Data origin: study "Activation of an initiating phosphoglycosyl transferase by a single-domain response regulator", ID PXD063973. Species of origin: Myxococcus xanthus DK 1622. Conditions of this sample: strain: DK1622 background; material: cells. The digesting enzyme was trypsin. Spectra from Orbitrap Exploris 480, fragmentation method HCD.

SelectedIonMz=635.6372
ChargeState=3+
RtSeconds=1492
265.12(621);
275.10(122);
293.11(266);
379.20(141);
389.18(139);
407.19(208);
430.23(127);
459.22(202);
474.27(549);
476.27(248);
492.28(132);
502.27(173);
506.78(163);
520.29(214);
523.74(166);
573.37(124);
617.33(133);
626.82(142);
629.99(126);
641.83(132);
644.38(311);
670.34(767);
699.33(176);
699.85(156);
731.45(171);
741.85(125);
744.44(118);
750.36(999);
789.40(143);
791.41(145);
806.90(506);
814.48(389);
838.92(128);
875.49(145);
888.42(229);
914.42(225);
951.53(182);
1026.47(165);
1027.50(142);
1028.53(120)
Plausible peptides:
1. EYLC[+57.0215]GEAMHGLGIPTTR | 0.99
PTMs: carbamidomethylation on C4
Calculated mass: 1903.8921 Da
Precursor mass error: -1.2 ppm
Source protein: Protein nucleotidyltransferase YdiU (ydiU, Q1DDZ9)
Protein positions: 136-152
Measured neutral mass: 1903.890 Da
Order not fixed by the main ion series: E6-M8, G10-L11, G12-I13, P14-R17
Matched peaks:
- 750.36: y14²⁺
- 670.34: y13²⁺
- 265.12: a2
- 474.27: y4
- 806.90: y15²⁺
- 814.48: y8
- 644.38: y6
- 293.11: b2
- 476.27: y9²⁺
- 888.42: y16²⁺
- 951.53: y9
- 641.83: y12²⁺
- 741.85: y14-NH3²⁺
- 275.10: b2-H2O